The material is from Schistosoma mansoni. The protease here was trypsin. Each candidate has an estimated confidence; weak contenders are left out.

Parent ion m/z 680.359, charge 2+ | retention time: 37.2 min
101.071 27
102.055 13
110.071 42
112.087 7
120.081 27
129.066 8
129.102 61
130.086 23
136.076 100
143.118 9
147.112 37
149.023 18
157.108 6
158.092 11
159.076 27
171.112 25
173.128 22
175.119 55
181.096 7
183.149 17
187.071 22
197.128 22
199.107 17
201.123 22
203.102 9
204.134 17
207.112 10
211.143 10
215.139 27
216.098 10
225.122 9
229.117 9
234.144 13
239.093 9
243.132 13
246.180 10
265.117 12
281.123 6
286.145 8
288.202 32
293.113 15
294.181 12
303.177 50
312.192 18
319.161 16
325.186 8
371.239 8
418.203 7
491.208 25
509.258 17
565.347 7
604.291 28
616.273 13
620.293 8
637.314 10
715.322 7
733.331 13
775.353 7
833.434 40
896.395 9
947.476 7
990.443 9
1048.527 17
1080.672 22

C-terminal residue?
Lysine, K.

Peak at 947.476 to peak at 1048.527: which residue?
A residue mass of 101.048, that of threonine (T), matches the observed gap of 101.051.

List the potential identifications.
TPLTNPVQSSTSK - 0.99

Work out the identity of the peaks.
147.11: y1, 234.14: y2, 509.26: y5, 637.31: y6, 319.16: y6²⁺, 833.43: y8, 947.48: y9, 1048.53: y10, 199.11: b2, 312.19: b3, 129.10: y1-H2O, 130.09: y1-NH3, 620.29: y6-NH3, 181.10: b2-H2O, 294.18: b3-H2O, 171.11: a2, 325.19: internal PVQ, 101.07: imm. Q

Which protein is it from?
Alpha-1,3-mannosyl-glycoprotein 2-beta-N-acetylglucosaminyltransferase (A0A3Q0KDL6), residues 133 to 145.

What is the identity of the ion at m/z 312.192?
The ion at m/z 312.192 is b3, corresponding to the first 3 residues (TPL), charge 1+.

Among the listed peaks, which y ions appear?
y1, y2, y5, y6, y8, y9 and y10.

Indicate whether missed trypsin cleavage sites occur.
It has none.